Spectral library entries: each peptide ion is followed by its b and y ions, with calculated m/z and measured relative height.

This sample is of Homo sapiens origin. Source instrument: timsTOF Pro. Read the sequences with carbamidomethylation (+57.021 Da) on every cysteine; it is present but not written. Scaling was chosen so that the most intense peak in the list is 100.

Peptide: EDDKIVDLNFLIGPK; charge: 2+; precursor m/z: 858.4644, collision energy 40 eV
-----
{244.166, 62} = y(2)
{301.187, 88} = y(3)
{360.104, 35} = b(3)
{414.271, 70} = y(4)
{488.199, 71} = b(4)
{527.355, 49} = y(5)
{601.283, 100} = b(5)
{674.424, 46} = y(6)
{700.351, 57} = b(6)
{788.466, 32} = y(7)
{815.378, 40} = b(7)
{901.551, 40} = y(8)
{1016.578, 30} = y(9)
{1042.505, 27} = b(9)
{1115.646, 38} = y(10)
{1228.730, 14} = y(11)
-----

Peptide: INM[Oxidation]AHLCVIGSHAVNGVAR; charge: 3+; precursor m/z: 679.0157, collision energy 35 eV
-----
{484.257, 93} = y(10)(2+)
{516.289, 83} = y(5)
{534.770, 87} = b(9)(2+)
{583.266, 13} = b(5)
{615.357, 65} = y(6)
{686.394, 33} = y(7)
{696.350, 40} = b(6)
{726.891, 75} = y(14)(2+)
{795.420, 59} = y(15)(2+)
{817.401, 75} = b(15)(2+)
{823.453, 77} = y(8)
{830.939, 100} = y(16)(2+)
{955.449, 47} = b(8)
{967.507, 61} = y(10)
{1080.591, 30} = y(11)
-----

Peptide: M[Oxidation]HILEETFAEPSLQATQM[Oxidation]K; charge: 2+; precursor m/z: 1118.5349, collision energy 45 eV
-----
{285.102, 93} = b(2)
{398.186, 21} = b(3)
{594.292, 100} = y(5)
{722.350, 66} = y(6)
{769.355, 69} = b(6)
{1017.471, 74} = b(8)
{1019.519, 53} = y(9)
{1088.508, 19} = b(9)
{1217.551, 41} = b(10)
{1219.599, 40} = y(11)
-----

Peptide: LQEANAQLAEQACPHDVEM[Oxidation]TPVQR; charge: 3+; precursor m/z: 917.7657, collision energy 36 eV
-----
{242.150, 62} = b(2)
{371.193, 41} = b(3)
{442.230, 21} = b(4)
{556.273, 36} = b(5)
{627.310, 45} = b(6)
{742.835, 100} = y(12)(2+)
{755.368, 46} = b(7)
{868.452, 37} = b(8)
{939.489, 46} = b(9)
{942.422, 47} = y(16)(2+)
{998.964, 30} = y(17)(2+)
{1002.958, 44} = b(18)(2+)
{1062.994, 59} = y(18)(2+)
{1090.520, 34} = y(9)
{1155.534, 40} = y(20)(2+)
{1175.526, 47} = b(21)(2+)
{1191.052, 21} = y(21)(2+)
{1225.060, 20} = b(22)(2+)
{1255.574, 39} = y(22)(2+)
-----

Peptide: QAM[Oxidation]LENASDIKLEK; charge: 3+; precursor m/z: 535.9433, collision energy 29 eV
-----
{276.155, 18} = y(2)
{315.713, 50} = y(5)(2+)
{347.138, 25} = b(3)
{373.226, 34} = y(6)(2+)
{389.239, 61} = y(3)
{416.742, 34} = y(7)(2+)
{452.261, 42} = y(8)(2+)
{509.282, 26} = y(9)(2+)
{517.334, 100} = y(4)
{573.804, 25} = y(10)(2+)
{589.265, 36} = b(5)
{630.346, 38} = y(11)(2+)
{630.419, 31} = y(5)
{703.308, 53} = b(6)
{703.863, 28} = y(12)(2+)
{739.382, 25} = y(13)(2+)
{745.445, 52} = y(6)
{774.345, 7} = b(7)
{832.477, 43} = y(7)
{903.515, 33} = y(8)
{1017.557, 31} = y(9)
{1146.600, 16} = y(10)
-----

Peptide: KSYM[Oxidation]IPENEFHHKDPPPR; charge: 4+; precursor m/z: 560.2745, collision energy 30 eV
-----
{369.224, 24} = y(3)
{379.198, 19} = b(3)
{466.277, 100} = y(4)
{492.262, 3} = y(8)(2+)
{526.233, 10} = b(4)
{630.318, 17} = y(10)(2+)
{639.317, 16} = b(5)
{736.370, 4} = b(6)
{800.387, 26} = y(13)(2+)
{865.412, 10} = b(7)
{935.433, 9} = b(15)(2+)
{979.455, 15} = b(8)
-----

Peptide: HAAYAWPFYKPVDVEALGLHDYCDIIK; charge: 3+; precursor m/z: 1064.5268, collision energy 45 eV
-----
{209.103, 61} = b(2)
{260.197, 44} = y(2)
{280.140, 34} = b(3)
{373.281, 32} = y(3)
{399.190, 42} = b(7)(2+)
{443.204, 53} = b(4)
{488.308, 42} = y(4)
{514.241, 46} = b(5)
{617.300, 65} = y(10)(2+)
{648.339, 20} = y(5)
{673.842, 26} = y(11)(2+)
{700.320, 96} = b(6)
{773.878, 29} = b(13)(2+)
{811.402, 21} = y(6)
{926.429, 30} = y(7)
{944.441, 20} = b(8)
{978.990, 100} = y(17)(2+)
{979.994, 49} = b(17)(2+)
{1043.038, 20} = y(18)(2+)
{1063.488, 65} = y(8)
{1065.046, 56} = b(19)(2+)
{1124.570, 34} = y(19)(2+)
{1191.089, 45} = b(21)(2+)
{1233.593, 32} = y(10)
{1235.600, 22} = b(10)
{1246.630, 47} = y(21)(2+)
{1339.670, 23} = y(22)(2+)
{1375.188, 41} = y(23)(2+)
{1410.150, 17} = b(24)(2+)
{1645.816, 22} = b(14)
-----

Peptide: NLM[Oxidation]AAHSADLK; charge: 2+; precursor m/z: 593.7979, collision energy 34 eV
-----
{228.134, 42} = b(2)
{260.197, 93} = y(2)
{375.170, 29} = b(3)
{375.224, 19} = y(3)
{446.207, 34} = b(4)
{446.261, 53} = y(4)
{517.244, 55} = b(5)
{533.293, 72} = y(5)
{654.303, 34} = b(6)
{670.352, 72} = y(6)
{741.335, 61} = b(7)
{741.389, 100} = y(7)
{812.372, 41} = b(8)
{812.426, 51} = y(8)
{927.399, 32} = b(9)
{959.461, 40} = y(9)
{1040.483, 8} = b(10)
{1072.546, 31} = y(10)
-----

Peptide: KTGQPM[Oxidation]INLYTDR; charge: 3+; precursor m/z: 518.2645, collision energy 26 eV
-----
{256.645, 41} = b(5)(2+)
{277.632, 11} = y(4)(2+)
{287.171, 29} = b(3)
{290.146, 11} = y(2)
{330.163, 31} = b(6)(2+)
{334.174, 35} = y(5)(2+)
{391.194, 39} = y(3)
{391.196, 59} = y(6)(2+)
{415.230, 97} = b(4)
{443.726, 23} = b(8)(2+)
{500.268, 26} = b(9)(2+)
{512.283, 24} = b(5)
{521.255, 35} = y(8)(2+)
{554.257, 100} = y(4)
{569.782, 18} = y(9)(2+)
{659.318, 41} = b(6)
{667.341, 41} = y(5)
{772.402, 26} = b(7)
{781.384, 31} = y(6)
{886.445, 16} = b(8)
{894.468, 13} = y(7)
{999.529, 4} = b(9)
{1138.556, 22} = y(9)
-----

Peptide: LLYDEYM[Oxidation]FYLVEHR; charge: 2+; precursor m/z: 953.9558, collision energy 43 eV
-----
{312.178, 100} = y(2)
{441.220, 48} = y(3)
{505.266, 8} = b(4)
{540.289, 53} = y(4)
{653.373, 29} = y(5)
{816.436, 40} = y(6)
{963.505, 42} = y(7)
{1110.540, 6} = y(8)
-----

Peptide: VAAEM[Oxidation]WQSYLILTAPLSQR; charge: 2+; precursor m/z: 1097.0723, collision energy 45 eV
-----
{600.346, 95} = y(5)
{671.383, 62} = y(6)
{772.431, 100} = y(7)
{832.366, 13} = b(7)
{885.515, 48} = y(8)
{919.398, 74} = b(8)
{998.599, 57} = y(9)
{1111.683, 45} = y(10)
{1195.545, 82} = b(10)
{1308.629, 32} = b(11)
{1489.837, 45} = y(13)
-----

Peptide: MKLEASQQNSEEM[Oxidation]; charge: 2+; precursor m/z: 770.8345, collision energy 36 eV
-----
{260.143, 84} = b(2)
{295.096, 100} = y(2)
{373.227, 86} = b(3)
{424.138, 16} = y(3)
{502.269, 67} = b(4)
{511.170, 66} = y(4)
{573.307, 71} = b(5)
{625.213, 96} = y(5)
{660.339, 68} = b(6)
{753.272, 59} = y(6)
{788.397, 77} = b(7)
{916.456, 68} = b(8)
{968.363, 76} = y(8)
{1030.499, 30} = b(9)
{1039.400, 49} = y(9)
{1117.531, 67} = b(10)
{1246.573, 85} = b(11)
{1281.526, 44} = y(11)
{1375.616, 67} = b(12)
-----

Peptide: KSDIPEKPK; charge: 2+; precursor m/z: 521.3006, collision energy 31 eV
-----
{244.166, 78} = y(2)
{372.261, 49} = y(3)
{541.298, 89} = b(5)
{598.356, 69} = y(5)
{670.341, 72} = b(6)
{711.440, 68} = y(6)
{798.436, 47} = b(7)
{826.467, 78} = y(7)
{913.499, 100} = y(8)
-----

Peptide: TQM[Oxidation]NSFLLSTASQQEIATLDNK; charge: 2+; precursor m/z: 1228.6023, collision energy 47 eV
-----
{376.183, 49} = y(3)
{377.149, 100} = b(3)
{489.267, 25} = y(4)
{491.192, 77} = b(4)
{578.224, 60} = b(5)
{590.314, 70} = y(5)
{661.352, 71} = y(6)
{725.292, 42} = b(6)
{774.436, 44} = y(7)
{838.376, 43} = b(7)
{903.478, 9} = y(8)
{951.460, 72} = b(8)
{1031.537, 61} = y(9)
{1038.492, 33} = b(9)
{1210.577, 9} = b(11)
{1246.627, 56} = y(11)
{1297.609, 47} = b(12)
{1317.664, 49} = y(12)
{1425.668, 19} = b(13)
{1505.744, 9} = y(14)
{1553.726, 21} = b(14)
{1682.769, 31} = b(15)
-----